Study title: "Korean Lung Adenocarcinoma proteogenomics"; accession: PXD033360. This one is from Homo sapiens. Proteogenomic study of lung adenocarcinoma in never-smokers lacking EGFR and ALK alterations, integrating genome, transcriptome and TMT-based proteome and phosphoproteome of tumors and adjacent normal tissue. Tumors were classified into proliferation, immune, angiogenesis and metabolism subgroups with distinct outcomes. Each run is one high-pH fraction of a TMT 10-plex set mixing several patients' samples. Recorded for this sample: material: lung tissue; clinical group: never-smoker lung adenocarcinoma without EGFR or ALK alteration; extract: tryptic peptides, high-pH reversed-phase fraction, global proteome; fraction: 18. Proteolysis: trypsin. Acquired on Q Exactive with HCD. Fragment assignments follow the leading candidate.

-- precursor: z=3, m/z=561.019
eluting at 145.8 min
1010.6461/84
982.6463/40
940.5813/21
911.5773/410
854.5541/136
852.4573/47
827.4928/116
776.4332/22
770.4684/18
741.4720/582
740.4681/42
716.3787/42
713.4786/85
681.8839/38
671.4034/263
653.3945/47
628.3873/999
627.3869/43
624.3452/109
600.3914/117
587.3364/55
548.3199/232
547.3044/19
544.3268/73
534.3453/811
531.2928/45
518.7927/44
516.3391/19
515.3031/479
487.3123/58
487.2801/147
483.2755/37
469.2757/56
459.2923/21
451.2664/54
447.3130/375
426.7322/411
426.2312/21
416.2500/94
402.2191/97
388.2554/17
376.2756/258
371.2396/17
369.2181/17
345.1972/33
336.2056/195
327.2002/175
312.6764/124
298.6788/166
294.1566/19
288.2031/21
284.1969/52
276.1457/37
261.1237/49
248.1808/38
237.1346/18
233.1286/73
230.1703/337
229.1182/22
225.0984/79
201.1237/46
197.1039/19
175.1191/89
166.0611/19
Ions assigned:
ion	m/z
y1 +K(+229.16)	376.2756
y2 +A	447.3130
y3 +S	534.3453
y4 +H	671.4034
y4 2+	336.2056
y5 +V	770.4684
y6 +G	827.4928
y7 +I	940.5813
b1 +(+229.16)-D	345.1972
b2 +G	402.2191
b3 +L	515.3031
b4 +L	628.3873
b5 +I	741.4720
b6 +I	854.5541
b7 +G	911.5773
b8 +V	1010.6461
b11 2+ +HSA	653.3945
y3-H2O	516.3391
y4-H2O 2+	327.2002
a3	487.3123
a4	600.3914
a5	713.4786
a8	982.6463
internal HS-CO	197.1039
internal HS	225.0984
internal VH	237.1346
internal GLL	284.1969
internal GVH	294.1566
tag ion	230.1703
Best hit: (+229.16)-DGLLIIGVHSAK(+229.16)
Conf.: 0.99
Mods: a TMT 6/10/11-plex tag on the N-terminus and a TMT 6/10/11-plex tag on K12
Molecular formula: C71[13C]8H135N17[15N]2O20
Bond coverage: 11 of 11
Protein match: NHL repeat-containing protein 2 (NHLRC2, Q8NBF2)
Position in protein: 111-122
Organism: Homo sapiens
Precursor neutral mass: 1680.035 Da